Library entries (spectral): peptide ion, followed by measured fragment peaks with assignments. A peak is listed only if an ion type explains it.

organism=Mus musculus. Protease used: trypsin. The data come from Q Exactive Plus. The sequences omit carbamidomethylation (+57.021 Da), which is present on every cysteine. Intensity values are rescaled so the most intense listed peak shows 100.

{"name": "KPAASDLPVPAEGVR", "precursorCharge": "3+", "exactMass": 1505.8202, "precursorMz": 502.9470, "ions": [[158.093, 6, "y1-NH3"], [175.119, 36, "y1"], [257.162, 8, "y2-NH3"], [314.673, 30, "y6(2+)"], [331.208, 10, "y3"], [460.250, 11, "y4"], [494.259, 29, "int PVPAE"], [531.286, 22, "y5"], [570.285, 18, "b6"], [628.340, 100, "y6"], [683.371, 72, "b7"], [879.490, 8, "b9"]]}
Certainty: near certain, 99%

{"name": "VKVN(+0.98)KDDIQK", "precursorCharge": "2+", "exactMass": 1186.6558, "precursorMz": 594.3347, "ions": [[84.045, 8, "immonium Q-NH3"], [84.081, 18, "immonium K-NH3"], [86.097, 12, "immonium L/I"], [129.102, 100, "y1-H2O"], [130.086, 7, "y1-NH3"], [147.113, 9, "y1"], [228.170, 20, "b2"], [257.160, 2, "y2-H2O"], [258.144, 6, "y2-NH3"], [275.171, 8, "y2"], [309.228, 2, "b3-H2O"], [327.239, 10, "b3"], [343.196, 2, "b6(2+)"], [364.699, 5, "y6-H2O(2+)"], [388.255, 4, "y3"], [442.266, 2, "b4"], [480.754, 5, "y8(2+)"], [503.281, 6, "y4"], [544.797, 13, "y9(2+)"], [585.819, 2, "parent-NH3(2+)"], [618.302, 5, "y5"], [728.392, 15, "y6-H2O"], [746.402, 14, "y6"], [800.414, 3, "b7"], [861.428, 25, "y7"], [942.482, 5, "y8-H2O"], [943.468, 2, "y8-NH3"], [960.496, 34, "y8"]]}
Certainty: near certain, 99%